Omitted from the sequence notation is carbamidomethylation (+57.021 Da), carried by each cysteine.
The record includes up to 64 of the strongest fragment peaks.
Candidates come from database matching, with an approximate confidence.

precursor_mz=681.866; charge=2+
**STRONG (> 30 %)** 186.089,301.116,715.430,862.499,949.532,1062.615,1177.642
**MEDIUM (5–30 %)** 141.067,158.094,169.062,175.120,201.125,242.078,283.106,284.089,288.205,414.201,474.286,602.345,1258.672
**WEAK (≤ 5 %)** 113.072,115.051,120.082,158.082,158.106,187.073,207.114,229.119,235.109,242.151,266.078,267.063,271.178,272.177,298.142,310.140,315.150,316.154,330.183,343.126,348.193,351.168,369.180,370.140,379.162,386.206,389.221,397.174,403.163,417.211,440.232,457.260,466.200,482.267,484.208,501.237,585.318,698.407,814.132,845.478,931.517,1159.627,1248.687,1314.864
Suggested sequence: NADLSFLQWIR
ID confidence: 0.99
Alternative assignments: nothing close
Intensity explained: 90%
Species: Homo sapiens
Order not fixed by the main ion series: none
Fragment annotation:
| m/z | ion |
|---|---|
| 120.082 | immonium F |
| 158.094 | a2 |
| 169.062 | b2-NH3 |
| 175.120 | y1 |
| 186.089 | b2 |
| 187.073 | internal AD |
| 201.125 | internal LS |
| 207.114 | internal SF-CO |
| 229.119 | internal DL |
| 235.109 | internal SF |
| 242.151 | internal LQ |
| 271.178 | y2-NH3 |
| 283.106 | b3-H2O |
| 284.089 | b3-NH3 |
| 288.205 | y2 |
| 298.142 | internal DLS-H2O |
| 301.116 | b3 |
| 315.150 | internal QW |
| 316.154 | internal DLS |
| 330.183 | internal LSF-H2O |
| 348.193 | internal LSF |
| 386.206 | a4 |
| 389.221 | internal FLQ |
| 397.174 | b4-NH3 |
| 414.201 | b4 |
| 457.260 | y3-NH3 |
| 474.286 | y3 |
| 484.208 | b5-NH3 |
| 501.237 | b5 |
| 585.318 | y4-NH3 |
| 602.345 | y4 |
| 698.407 | y5-NH3 |
| 715.430 | y5 |
| 845.478 | y6-NH3 |
| 862.499 | y6 |
| 931.517 | y7-H2O |
| 949.532 | y7 |
| 1062.615 | y8 |
| 1159.627 | y9-H2O |
| 1177.642 | y9 |
| 1248.687 | y10 |

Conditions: The sample originates from Homo sapiens. Dissociation method: HCD.